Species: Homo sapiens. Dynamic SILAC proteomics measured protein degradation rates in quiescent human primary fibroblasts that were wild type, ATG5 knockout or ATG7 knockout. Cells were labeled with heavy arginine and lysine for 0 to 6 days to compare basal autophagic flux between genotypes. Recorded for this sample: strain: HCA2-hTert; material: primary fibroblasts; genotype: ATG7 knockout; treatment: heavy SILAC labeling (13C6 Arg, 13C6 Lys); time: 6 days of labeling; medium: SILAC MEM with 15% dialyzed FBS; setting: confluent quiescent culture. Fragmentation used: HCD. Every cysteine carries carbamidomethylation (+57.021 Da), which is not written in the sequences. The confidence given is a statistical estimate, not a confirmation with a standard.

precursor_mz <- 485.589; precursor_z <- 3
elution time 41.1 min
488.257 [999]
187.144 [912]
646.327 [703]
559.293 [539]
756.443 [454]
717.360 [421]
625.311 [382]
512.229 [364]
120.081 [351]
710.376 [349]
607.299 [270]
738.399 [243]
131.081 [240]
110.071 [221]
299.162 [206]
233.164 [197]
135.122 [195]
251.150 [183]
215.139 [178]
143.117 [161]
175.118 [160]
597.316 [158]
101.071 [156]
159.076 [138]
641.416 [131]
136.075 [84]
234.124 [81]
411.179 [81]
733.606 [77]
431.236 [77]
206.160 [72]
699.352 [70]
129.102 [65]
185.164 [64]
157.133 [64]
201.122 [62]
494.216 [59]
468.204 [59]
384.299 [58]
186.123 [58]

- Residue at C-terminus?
  The residue is arginine (R).

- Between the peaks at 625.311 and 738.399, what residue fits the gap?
  The gap equals 113.088 and corresponds to leucine or isoleucine (L/I), which has a residue mass of 113.084.

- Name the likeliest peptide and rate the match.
  LHCTILASAGQQR (prob. 0.99)

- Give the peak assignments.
  488.257: y4 | 187.144: int. TI-CO | 646.327: y6 | 559.293: y5 | 717.360: y7 | 625.311: b5 | 512.229: b4 | 607.299: b5-H2O | 738.399: b6 | 131.081: int. AS-CO | 110.071: imm(H) | 251.150: b2 | 215.139: int. TI | 175.118: y1 | 597.316: a5 | 101.071: imm(Q) | 159.076: int. AS | 411.179: b3 | 431.236: y3 | 699.352: y7-H2O | 494.216: b4-H2O

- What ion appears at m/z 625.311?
  m/z 625.311 is b5: the first 5 residues (LHCTI), charge 1+.